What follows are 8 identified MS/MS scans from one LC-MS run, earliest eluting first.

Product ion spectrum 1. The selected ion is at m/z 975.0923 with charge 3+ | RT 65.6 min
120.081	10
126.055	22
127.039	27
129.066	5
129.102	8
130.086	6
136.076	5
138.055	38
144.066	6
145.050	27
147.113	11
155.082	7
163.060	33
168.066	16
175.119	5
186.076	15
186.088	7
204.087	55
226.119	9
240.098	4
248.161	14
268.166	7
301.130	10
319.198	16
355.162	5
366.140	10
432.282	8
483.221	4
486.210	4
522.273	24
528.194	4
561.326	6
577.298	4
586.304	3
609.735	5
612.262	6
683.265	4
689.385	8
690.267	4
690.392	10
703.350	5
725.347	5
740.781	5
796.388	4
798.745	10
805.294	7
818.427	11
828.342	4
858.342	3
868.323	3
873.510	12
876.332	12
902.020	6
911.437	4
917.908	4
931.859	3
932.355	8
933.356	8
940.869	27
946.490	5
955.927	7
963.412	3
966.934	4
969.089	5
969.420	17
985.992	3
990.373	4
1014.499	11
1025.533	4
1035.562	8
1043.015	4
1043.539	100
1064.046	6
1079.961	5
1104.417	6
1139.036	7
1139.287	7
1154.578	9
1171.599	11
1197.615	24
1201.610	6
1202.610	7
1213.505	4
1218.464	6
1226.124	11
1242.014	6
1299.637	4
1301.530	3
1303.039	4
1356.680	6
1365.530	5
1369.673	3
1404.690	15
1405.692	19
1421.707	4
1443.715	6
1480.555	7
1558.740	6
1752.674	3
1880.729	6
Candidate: YHGQGM[+15.9949]DAGGNNFDSGQQPQEQELATK [0.99]
Backbone bonds with an ion: 22 of 26; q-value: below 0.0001
Matched peaks:
120.081	F immonium
129.066	int. AG
129.102	y1-18
130.086	y1-17
136.076	Y immonium
147.113	y1
186.088	int. GQ
226.119	int. QP
248.161	y2
301.130	b2
319.198	y3
355.162	int. PQE
432.282	y4
483.221	int. QPQE
486.210	b4
522.273	y9^2
561.326	y5
577.298	y10-18^2
586.304	y10^2
609.735	b12^2
612.262	int. PQEQE
683.265	b13^2
689.385	y6
690.267	b6
725.347	int. PQEQEL
740.781	b14^2
805.294	b7
818.427	y7
868.323	b17-17^2
876.332	b8
931.859	b18-18^2
932.355	b18-17^2
933.356	b9
940.869	b18^2
946.490	y8
969.089	p-18^3
969.420	p-17^3
990.373	b10
1025.533	y9-18
1043.539	y9
1104.417	b11
1154.578	y10-17
1171.599	y10
1218.464	b12
1301.530	b13-64
1303.039	b24^2
1356.680	y12
1365.530	b13
1443.715	y13
1480.555	b14
1558.740	y14
1752.674	b17
1880.729	b18

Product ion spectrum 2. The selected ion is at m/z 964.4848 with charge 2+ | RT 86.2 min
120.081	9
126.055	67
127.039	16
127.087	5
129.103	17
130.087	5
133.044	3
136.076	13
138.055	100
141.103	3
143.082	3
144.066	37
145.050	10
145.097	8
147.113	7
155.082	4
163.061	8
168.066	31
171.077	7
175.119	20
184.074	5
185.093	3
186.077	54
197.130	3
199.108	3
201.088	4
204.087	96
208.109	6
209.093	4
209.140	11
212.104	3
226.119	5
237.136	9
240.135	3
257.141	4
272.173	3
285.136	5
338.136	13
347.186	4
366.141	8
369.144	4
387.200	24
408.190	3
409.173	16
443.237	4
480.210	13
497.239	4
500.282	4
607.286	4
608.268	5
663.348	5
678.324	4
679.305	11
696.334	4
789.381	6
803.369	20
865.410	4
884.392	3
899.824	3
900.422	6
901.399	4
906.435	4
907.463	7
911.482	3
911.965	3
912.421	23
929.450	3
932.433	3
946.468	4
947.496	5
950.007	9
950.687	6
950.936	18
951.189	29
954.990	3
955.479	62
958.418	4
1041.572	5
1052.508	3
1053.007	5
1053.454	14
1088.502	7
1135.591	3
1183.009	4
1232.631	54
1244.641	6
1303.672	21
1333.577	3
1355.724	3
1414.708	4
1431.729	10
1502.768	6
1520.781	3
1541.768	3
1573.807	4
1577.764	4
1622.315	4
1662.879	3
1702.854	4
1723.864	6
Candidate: QPEAAQAPSTGQVYIPDR [0.99]
Backbone bonds with an ion: 12 of 17; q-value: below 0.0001
Matched peaks:
136.076	Y immonium
175.119	y1
208.109	b2-18
209.093	b2-17
226.119	b2
338.136	b3-17
387.200	y3
408.190	b4-18
409.173	b4-17
480.210	b5-17
497.239	b5
500.282	y4
607.286	b6-18
608.268	b6-17
663.348	y5
678.324	b7-18
679.305	b7-17
696.334	b7
947.496	y8
955.479	p-18^2
1135.591	y10
1232.631	y11
1303.672	y12
1414.708	y13-17
1431.729	y13
1502.768	y14
1541.768	b15
1573.807	y15
1702.854	y16

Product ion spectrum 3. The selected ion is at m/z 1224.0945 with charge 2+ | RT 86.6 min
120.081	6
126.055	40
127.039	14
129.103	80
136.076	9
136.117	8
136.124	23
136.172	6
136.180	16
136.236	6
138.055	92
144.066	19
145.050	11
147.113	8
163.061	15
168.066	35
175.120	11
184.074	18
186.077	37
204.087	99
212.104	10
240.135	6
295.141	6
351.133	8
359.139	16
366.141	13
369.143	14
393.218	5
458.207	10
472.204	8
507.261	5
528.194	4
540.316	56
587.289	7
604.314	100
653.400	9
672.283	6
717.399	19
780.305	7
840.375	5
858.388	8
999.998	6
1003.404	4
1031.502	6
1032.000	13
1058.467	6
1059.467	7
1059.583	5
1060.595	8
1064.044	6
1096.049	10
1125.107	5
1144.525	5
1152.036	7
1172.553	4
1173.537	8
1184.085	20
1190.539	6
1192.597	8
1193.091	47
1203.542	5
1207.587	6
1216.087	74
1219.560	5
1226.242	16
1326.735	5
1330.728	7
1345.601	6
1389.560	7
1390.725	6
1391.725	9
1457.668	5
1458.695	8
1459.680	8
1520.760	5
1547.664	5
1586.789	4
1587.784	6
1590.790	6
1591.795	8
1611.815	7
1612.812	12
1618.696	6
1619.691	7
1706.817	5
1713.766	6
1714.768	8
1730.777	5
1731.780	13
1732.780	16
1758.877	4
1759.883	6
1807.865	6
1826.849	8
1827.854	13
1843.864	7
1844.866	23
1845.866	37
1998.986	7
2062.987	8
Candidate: EEKPSATDAEGSADSAAIIPNM[+15.9949]VK [0.90]
Backbone bonds with an ion: 8 of 23; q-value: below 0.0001
Matched peaks:
129.103	y1-18
147.113	y1
393.218	y3
507.261	y4
540.316	y5-64
587.289	y5-17
604.314	y5
653.400	y6-64
717.399	y6
840.375	b8-18
858.388	b8
1058.467	b10
1059.467	b10+i
1059.583	y10
1713.766	b18-17
1714.768	b18-17+i
1730.777	b18
1826.849	b19-17
1827.854	b19-17+i
1843.864	b19

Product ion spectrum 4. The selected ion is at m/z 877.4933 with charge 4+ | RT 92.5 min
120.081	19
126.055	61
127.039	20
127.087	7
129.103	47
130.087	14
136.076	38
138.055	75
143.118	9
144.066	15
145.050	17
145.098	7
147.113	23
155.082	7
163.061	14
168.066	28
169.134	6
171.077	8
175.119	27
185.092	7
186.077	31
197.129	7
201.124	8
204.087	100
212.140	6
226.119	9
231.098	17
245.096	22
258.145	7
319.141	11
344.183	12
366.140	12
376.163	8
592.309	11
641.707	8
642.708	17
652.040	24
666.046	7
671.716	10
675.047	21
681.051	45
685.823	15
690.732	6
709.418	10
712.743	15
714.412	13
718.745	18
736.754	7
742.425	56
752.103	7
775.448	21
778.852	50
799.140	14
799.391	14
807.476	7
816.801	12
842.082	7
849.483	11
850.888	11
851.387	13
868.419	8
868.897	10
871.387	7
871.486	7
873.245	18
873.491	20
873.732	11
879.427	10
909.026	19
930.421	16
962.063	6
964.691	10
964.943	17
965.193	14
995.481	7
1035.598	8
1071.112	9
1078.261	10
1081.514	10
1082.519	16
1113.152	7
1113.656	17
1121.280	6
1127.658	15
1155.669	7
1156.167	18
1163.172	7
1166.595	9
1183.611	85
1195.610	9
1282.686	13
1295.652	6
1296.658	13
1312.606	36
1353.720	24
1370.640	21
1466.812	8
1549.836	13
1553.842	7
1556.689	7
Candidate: DEQTRPPRIVKVGIVQHSIAVPTDRPVNEQK [0.90]
Backbone bonds with an ion: 8 of 30; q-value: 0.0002
Matched peaks:
129.103	y1-18
130.087	y1-17
147.113	y1
258.145	y2-17
592.309	y10^2
652.040	b17^3
681.051	b18^3
718.745	b19^3
742.425	b20^3
775.448	b21^3
909.026	b16^2
1078.261	b29^3
1166.595	y10-17
1183.611	y10
1282.686	y11
1353.720	y12
1466.812	y13
1553.842	y14

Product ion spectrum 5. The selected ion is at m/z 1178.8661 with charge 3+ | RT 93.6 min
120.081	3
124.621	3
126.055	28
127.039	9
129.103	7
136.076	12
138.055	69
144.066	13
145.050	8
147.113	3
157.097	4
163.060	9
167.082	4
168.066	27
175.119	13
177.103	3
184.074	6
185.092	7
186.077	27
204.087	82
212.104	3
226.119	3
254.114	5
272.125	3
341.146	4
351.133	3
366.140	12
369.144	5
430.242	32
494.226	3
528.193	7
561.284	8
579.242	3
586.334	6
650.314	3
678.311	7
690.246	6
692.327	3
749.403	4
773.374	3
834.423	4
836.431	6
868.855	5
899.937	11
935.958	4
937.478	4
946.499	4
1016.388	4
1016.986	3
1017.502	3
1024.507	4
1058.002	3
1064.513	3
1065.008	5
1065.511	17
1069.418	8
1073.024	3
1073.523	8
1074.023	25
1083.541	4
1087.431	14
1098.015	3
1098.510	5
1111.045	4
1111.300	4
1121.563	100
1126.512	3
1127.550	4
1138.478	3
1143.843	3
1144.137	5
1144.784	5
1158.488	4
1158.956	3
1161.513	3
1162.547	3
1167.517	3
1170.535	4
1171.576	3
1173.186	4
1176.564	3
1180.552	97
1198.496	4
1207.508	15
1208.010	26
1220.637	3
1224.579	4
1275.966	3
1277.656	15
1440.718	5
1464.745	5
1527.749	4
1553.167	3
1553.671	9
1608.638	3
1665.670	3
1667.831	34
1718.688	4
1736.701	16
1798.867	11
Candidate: EEASSSSHGGSAPSSSYGAPSSSYGVPSTSYGVPSAR [0.90]
Backbone bonds with an ion: 17 of 36; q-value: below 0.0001
Matched peaks:
136.076	Y immonium
175.119	y1
226.119	int. GAP
254.114	int. PSS-18
272.125	int. PSS
430.242	y4
561.284	y11^2
579.242	int. PSSSYG
586.334	y6
749.403	y7
836.431	y8
868.855	b19^2
899.937	y18^2
937.478	y9
1016.388	b11
1024.507	y10
1069.418	b12-18
1087.431	b12
1121.563	y11
1173.186	p-17^3
1198.496	b26-18^2
1207.508	b26^2
1208.010	b26^2+i
1220.637	y12
1224.579	y25^2
1277.656	y13
1440.718	y14
1527.749	y15
1553.167	b33^2
1553.671	b33^2+i
1608.638	b17
1665.670	b18
1718.688	b19-18
1736.701	b19
1798.867	y18

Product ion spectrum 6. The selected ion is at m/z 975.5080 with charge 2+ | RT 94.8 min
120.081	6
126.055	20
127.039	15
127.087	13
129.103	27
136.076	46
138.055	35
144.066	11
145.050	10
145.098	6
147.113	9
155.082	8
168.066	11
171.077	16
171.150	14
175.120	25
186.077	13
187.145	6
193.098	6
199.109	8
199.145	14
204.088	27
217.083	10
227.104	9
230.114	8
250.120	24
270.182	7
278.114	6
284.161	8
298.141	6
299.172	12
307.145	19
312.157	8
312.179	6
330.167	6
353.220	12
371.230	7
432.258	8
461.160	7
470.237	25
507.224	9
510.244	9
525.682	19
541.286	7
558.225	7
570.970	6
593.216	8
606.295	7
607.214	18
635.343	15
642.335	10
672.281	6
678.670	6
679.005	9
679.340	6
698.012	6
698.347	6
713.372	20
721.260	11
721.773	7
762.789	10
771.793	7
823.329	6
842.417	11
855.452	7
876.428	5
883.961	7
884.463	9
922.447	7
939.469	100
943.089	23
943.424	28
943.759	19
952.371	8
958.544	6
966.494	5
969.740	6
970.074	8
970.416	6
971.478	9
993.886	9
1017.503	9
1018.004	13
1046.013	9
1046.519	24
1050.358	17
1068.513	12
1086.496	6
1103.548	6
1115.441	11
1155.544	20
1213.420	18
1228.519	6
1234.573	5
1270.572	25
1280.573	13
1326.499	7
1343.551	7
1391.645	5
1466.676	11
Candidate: VVATISVGHDHIDVAEC[+57.0215]K [0.90]
Backbone bonds with an ion: 10 of 17; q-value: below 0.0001
Matched peaks:
129.103	y1-18
147.113	y1
171.150	a2
199.145	b2
270.182	b3
307.145	y2
353.220	b4-18
371.230	b4
507.224	y4
606.295	y5
876.428	y16^2
966.494	p-18^2
1086.496	y9
1280.573	y11
1466.676	y13

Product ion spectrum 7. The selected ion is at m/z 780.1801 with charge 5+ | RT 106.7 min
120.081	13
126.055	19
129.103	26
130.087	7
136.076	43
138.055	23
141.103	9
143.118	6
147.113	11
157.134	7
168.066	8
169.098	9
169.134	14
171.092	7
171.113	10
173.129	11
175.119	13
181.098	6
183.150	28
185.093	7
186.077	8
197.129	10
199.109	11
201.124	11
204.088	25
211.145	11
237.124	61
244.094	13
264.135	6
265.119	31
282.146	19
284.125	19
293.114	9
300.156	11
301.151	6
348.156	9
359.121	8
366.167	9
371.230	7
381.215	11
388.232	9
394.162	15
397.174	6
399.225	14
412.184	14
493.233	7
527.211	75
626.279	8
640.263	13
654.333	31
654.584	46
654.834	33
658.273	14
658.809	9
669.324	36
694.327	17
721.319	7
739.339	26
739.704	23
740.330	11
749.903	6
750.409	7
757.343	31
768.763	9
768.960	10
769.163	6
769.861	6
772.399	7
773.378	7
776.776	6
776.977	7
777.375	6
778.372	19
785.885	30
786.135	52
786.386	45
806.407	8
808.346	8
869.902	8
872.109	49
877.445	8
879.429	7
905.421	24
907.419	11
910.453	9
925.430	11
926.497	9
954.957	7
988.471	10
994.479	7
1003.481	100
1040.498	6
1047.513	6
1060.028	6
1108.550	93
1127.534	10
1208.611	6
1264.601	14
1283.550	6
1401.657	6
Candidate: TYTYEVPADQDPTTVPIPVAAEHHHSYVSSTDNVR [0.99]
Backbone bonds with an ion: 24 of 34; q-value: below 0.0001
Matched peaks:
136.076	Y immonium
141.103	int. PA-28
143.118	int. VA-28
169.098	int. PA
169.134	int. VP-28
171.113	int. VA
173.129	int. TV-28
175.119	y1
181.098	int. PT-18
183.150	int. PI-28
197.129	int. VP
199.109	int. PT
201.124	int. TV
211.145	int. PI
237.124	a2
244.094	int. DQ
265.119	b2
282.146	int. PTT-18
284.125	int. PAD
293.114	int. YE
300.156	int. PTT
348.156	b3-18
359.121	int. DQD
366.167	b3
388.232	y3
394.162	int. TYE
399.225	int. PTTV
412.184	int. HHH
493.233	int. TYEV
527.211	int. PADQD
640.263	b5-18
658.273	b5
669.324	y18^3
739.339	b6-18
757.343	b6
769.861	y13^2
772.399	y21^3
776.776	p-17^5
776.977	p-17^5+i
778.372	y7
869.902	y15^2
872.109	y24^3
877.445	y8
905.421	y16^2
907.419	b8-18
910.453	y25^3
925.430	b8
954.957	y17^2
994.479	y18-18^2
1003.481	y18^2
1040.498	y9
1047.513	y29^3
1060.028	y19^2
1108.550	y20^2
1127.534	y10
1208.611	y22^2
1264.601	y11
1283.550	b11
1401.657	y12

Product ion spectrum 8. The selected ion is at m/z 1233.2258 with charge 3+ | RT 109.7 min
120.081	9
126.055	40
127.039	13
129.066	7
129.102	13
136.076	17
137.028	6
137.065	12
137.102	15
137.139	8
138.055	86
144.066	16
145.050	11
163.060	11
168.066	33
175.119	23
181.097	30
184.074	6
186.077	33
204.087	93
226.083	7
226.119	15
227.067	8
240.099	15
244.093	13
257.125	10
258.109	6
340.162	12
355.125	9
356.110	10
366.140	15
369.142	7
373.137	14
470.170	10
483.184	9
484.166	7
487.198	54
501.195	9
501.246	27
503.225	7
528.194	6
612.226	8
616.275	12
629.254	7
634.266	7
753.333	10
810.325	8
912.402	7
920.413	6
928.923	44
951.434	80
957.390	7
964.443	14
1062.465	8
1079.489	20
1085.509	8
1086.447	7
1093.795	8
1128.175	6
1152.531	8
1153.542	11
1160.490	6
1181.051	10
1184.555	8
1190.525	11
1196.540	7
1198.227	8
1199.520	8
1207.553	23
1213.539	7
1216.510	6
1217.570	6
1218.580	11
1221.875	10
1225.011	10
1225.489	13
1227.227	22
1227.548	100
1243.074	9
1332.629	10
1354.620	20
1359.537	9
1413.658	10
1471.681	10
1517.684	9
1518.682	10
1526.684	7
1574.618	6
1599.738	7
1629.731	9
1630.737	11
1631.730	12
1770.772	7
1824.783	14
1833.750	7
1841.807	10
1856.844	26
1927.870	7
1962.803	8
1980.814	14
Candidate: QDEQQQDYTQQHQLAPQNYFQQPTHDYYR [0.99]
Backbone bonds with an ion: 19 of 28; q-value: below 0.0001
Matched peaks:
120.081	F immonium
136.076	Y immonium
175.119	y1
226.083	b2-18
226.119	int. PQ
227.067	b2-17
240.099	int. EQ-18
244.093	b2
257.125	int. QQ
258.109	int. EQ
340.162	int. PQN
355.125	b3-18
356.110	b3-17
373.137	b3
483.184	b4-18
484.166	b4-17
501.195	b4
501.246	y3
503.225	int. PQNY
612.226	b5-17
616.275	y4
629.254	b5
753.333	y5
912.402	b15-18^2
920.413	y14-17^2
928.923	y14^2
951.434	y7
964.443	y15^2
1062.465	y8-17
1079.489	y8
1153.542	y18^2
1190.525	y9-17
1207.553	y9
1217.570	y19^2
1227.548	p-17^3
1354.620	y10
1413.658	y22^2
1517.684	y11
1518.682	y11+i
1526.684	y24-17^2
1631.730	y12
1770.772	b14
1824.783	b15-17
1841.807	b15
1856.844	y14
1927.870	y15

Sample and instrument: The biological source of the sample is Bombyx mori. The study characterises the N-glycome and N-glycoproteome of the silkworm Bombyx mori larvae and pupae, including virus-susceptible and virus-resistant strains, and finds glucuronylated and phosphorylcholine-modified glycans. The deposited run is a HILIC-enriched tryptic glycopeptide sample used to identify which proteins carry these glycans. The sample was digested using trypsin. Peptides were fragmented with HCD and the spectra were recorded on Q Exactive HF.